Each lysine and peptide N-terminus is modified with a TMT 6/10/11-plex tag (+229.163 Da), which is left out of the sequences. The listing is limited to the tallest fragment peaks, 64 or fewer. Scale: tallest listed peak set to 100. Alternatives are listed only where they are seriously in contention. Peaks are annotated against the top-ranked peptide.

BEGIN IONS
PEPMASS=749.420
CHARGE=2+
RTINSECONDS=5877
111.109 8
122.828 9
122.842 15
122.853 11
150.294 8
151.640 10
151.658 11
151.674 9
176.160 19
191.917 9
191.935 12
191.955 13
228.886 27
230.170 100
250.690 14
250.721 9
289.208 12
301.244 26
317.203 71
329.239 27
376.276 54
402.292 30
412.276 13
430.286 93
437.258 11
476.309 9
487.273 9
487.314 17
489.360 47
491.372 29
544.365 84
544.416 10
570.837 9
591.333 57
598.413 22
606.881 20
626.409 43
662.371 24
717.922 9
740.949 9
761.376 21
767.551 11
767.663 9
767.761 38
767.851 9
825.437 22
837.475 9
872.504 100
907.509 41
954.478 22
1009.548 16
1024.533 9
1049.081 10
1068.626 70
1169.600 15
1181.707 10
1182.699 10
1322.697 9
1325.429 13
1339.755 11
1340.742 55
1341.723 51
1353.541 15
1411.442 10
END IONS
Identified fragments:
ion	m/z
intact tag	230.170
y2-NH3	430.286
y3	544.365
b3	591.333
y1	376.276
y6	907.509
b1	329.239
a1	301.244
b4	662.371
b5	825.437
b6	954.478
y8	1169.600
b2	476.309
Plausible peptides:
- VFDAYEPAK	99%
Modifications: only the fixed ones
Chemical formula: C65[13C]8H110N12[15N]2O19
Calculated monoisotopic mass: 1496.8281 Da
Bond coverage: 7 of 8
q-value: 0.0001
Precursor neutral mass: 1496.825 Da
Order taken from the database: P7-A8

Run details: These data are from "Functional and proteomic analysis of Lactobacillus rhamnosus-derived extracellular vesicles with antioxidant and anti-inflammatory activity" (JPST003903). Sample: Lacticaseibacillus rhamnosus. Experimental condition: strain: BS-Pro-8 (KCTC 15876BP); material: bacterial vesicles (extracellular vesicles and cell-derived vesicles, pooled); method: TMT 6-plex, nano-LC C18, Orbitrap Exploris 480; tmt channels: extracellular vesicles and cell-derived vesicles. Digestion was done with trypsin. Spectra were acquired by HCD fragmentation.